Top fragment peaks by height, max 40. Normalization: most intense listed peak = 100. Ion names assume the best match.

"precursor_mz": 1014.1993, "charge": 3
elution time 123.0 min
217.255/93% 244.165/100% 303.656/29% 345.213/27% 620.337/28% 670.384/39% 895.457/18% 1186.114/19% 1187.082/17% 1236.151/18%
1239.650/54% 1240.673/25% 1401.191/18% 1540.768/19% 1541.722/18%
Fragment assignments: 244.165 [y2 +PK], 345.213 [y3 +T], 1239.650 [y11], 620.337 [y11^2+], 1540.768 [y14 +GED], 1186.114 [y21^2+], 670.384 [b6]
Proposed sequence: KIEEAVYQLLEALGEDPNREGLLDTPK (60%); something unlisted (40%)
Observed mass: 3039.576 Da

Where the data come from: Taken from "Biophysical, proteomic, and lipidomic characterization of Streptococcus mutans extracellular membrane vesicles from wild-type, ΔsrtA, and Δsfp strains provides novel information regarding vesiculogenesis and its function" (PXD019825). Origin (species): Streptococcus mutans serotype C. Sample conditions: material: cytoplasmic membrane; medium: Terleckyj defined medium; genotype: wild type. Protease used: trypsin. Tandem mass spectra were obtained on Q Exactive HF.